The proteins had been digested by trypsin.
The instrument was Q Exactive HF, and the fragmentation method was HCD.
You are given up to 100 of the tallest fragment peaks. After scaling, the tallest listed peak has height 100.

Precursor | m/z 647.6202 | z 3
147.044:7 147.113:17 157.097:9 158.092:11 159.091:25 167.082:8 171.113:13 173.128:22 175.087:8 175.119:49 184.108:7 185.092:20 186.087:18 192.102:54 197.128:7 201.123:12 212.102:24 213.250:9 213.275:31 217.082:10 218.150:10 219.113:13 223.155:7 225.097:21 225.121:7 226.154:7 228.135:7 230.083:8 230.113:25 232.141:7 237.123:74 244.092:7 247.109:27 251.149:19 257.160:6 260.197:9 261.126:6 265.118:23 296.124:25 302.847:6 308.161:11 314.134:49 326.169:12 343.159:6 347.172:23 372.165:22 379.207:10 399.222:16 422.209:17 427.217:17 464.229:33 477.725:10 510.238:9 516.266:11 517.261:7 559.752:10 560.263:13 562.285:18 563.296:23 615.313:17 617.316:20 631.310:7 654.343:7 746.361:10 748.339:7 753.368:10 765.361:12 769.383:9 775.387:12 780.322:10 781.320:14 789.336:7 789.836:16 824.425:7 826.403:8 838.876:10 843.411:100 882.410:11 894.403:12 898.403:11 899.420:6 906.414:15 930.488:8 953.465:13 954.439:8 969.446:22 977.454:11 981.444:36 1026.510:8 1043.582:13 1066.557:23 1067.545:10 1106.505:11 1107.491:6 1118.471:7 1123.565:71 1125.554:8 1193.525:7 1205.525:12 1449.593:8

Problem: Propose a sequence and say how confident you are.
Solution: YTVQDESHSEW[+15.9949]VSCVR
Confidence: 90%

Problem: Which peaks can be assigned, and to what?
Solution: 158.092 y1-17; 159.091 immonium W; 175.119 y1; 237.123 a2; 247.109 b2-18; 257.160 y2-17; 265.118 b2; 343.159 int VQD; 464.229 y4; 559.752 y9^2+; 563.296 y5; 748.339 y6-17; 765.361 y6; 780.322 y13-18^2+; 789.336 y13^2+; 838.876 y14^2+; 894.403 y7; 981.444 y8; 1205.525 y10; 1449.593 y12